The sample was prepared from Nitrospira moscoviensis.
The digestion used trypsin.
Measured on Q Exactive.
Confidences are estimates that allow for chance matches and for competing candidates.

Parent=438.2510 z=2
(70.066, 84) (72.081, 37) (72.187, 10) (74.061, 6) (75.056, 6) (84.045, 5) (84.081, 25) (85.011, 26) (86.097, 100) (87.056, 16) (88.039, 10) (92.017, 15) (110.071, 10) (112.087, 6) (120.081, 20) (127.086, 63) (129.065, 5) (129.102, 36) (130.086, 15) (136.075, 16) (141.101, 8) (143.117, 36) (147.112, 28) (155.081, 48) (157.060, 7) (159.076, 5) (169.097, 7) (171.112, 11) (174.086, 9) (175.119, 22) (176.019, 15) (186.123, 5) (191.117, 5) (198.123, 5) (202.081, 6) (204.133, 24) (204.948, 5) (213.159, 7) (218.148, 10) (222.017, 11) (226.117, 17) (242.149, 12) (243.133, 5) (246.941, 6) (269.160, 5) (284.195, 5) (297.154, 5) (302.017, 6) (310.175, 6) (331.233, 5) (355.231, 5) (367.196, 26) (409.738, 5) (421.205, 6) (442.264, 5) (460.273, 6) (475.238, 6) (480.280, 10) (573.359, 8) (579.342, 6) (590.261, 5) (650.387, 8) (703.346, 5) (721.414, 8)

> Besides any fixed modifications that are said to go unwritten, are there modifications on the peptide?
None.

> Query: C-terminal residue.
Lysine, i.e. K.

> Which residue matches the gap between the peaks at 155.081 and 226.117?
Here the gap is 71.036, a match for alanine (A) with its residue mass of 71.037.

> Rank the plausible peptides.
GPAAVLYGK, 0.99

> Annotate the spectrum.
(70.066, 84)[immonium P] (72.081, 37)[immonium V] (72.187, 10)[n/a] (74.061, 6)[n/a] (75.056, 6)[n/a] (84.045, 5)[n/a] (84.081, 25)[immonium K-17] (85.011, 26)[n/a] (86.097, 100)[immonium L/I] (87.056, 16)[n/a] (88.039, 10)[n/a] (92.017, 15)[n/a] (110.071, 10)[n/a] (112.087, 6)[n/a] (120.081, 20)[n/a] (127.086, 63)[a2] (129.065, 5)[n/a] (129.102, 36)[y1-18] (130.086, 15)[y1-17] (136.075, 16)[immonium Y] (141.101, 8)[int PA-28] (143.117, 36)[int AV-28] (147.112, 28)[y1] (155.081, 48)[b2] (157.060, 7)[n/a] (159.076, 5)[n/a] (169.097, 7)[int PA] (171.112, 11)[int AV] (174.086, 9)[n/a] (175.119, 22)[n/a] (176.019, 15)[n/a] (186.123, 5)[y2-18] (191.117, 5)[n/a] (198.123, 5)[a3] (202.081, 6)[n/a] (204.133, 24)[y2] (204.948, 5)[n/a] (213.159, 7)[int VL] (218.148, 10)[n/a] (222.017, 11)[n/a] (226.117, 17)[b3] (242.149, 12)[int AAV] (243.133, 5)[n/a] (246.941, 6)[n/a] (269.160, 5)[a4] (284.195, 5)[int AVL] (297.154, 5)[b4] (302.017, 6)[n/a] (310.175, 6)[n/a] (331.233, 5)[n/a] (355.231, 5)[int AAVL] (367.196, 26)[y3] (409.738, 5)[y8(2+)] (421.205, 6)[n/a] (442.264, 5)[n/a] (460.273, 6)[n/a] (475.238, 6)[n/a] (480.280, 10)[y4] (573.359, 8)[n/a] (579.342, 6)[y5] (590.261, 5)[n/a] (650.387, 8)[y6] (703.346, 5)[n/a] (721.414, 8)[y7]